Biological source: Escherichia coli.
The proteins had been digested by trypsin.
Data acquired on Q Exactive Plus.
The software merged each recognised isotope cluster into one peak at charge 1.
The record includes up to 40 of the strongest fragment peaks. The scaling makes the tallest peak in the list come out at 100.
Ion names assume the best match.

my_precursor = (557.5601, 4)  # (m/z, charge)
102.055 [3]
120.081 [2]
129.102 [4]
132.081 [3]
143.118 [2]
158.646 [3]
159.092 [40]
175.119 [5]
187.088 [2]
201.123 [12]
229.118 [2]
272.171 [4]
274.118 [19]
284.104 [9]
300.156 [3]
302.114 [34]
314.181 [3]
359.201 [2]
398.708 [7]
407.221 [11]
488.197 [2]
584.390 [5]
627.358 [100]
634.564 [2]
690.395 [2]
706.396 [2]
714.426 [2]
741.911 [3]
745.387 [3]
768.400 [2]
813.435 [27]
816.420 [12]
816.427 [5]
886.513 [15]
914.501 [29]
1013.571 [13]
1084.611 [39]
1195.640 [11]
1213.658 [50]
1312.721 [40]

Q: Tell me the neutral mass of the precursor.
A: The expression (m/z − 1.00728) × 4 evaluates to 2226.211 Da.

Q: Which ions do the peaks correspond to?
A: 175.119 (y(1) +R) | 272.171 (y(2) +P) | 584.390 (y(5) +KAL) | 914.501 (y(8) +SNE) | 1013.571 (y(9) +V) | 1084.611 (y(10) +A) | 1213.658 (y(11) +E) | 1312.721 (y(12) +V) | 706.396 (y(13)²⁺ +V) | 741.911 (y(14)²⁺ +A) | 745.387 (b(6)) | 816.427 (b(7) +A) | 1195.640 (y(11)-H2O) | 300.156 (int(VEA)) | 102.055 (immonium E)

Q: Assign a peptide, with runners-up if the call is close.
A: M(+15.99)NKEILAVVEAVSNEKALPR - 0.99